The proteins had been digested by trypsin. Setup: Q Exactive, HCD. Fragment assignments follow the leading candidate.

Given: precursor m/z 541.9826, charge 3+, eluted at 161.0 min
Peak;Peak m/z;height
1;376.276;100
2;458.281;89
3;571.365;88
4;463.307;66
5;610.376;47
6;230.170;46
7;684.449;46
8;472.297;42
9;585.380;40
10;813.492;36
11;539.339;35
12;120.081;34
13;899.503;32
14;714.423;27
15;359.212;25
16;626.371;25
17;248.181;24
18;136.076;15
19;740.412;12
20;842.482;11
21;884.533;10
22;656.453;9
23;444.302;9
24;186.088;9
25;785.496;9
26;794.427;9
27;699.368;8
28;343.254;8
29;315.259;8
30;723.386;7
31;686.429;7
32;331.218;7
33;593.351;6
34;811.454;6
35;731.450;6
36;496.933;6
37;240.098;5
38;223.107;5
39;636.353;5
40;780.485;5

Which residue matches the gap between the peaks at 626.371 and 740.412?
Observed difference: 114.041. Matching residue: asparagine (N). Residue mass: 114.043.

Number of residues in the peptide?
The peptide is 10 residues long.

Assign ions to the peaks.
376.276 → y1+
539.339 → y2+
626.371 → y3+
740.412 → y4+
811.454 → y5+
343.254 → b1+
458.281 → b2+
571.365 → b3+
684.449 → b4+
813.492 → b5+
884.533 → b6+
723.386 → y4-NH3+
794.427 → y5-NH3+
315.259 → a1+
656.453 → a4+
785.496 → a5+
186.088 → int. AN
136.076 → immonium Y
230.170 → intact tag

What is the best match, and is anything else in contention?
(+229.16)-LDLLEANSYK(+229.16) (0.99)
Further peaks fit a co-eluting peptide: (+229.16)-EILEQGLFSK(+229.16) (3+), giving y2+ 463.307, b2+ 472.297, b3+ 585.380, y3+ 610.376, b4+ 714.423, y5+ 780.485, b5+ 842.482, b6+ 899.503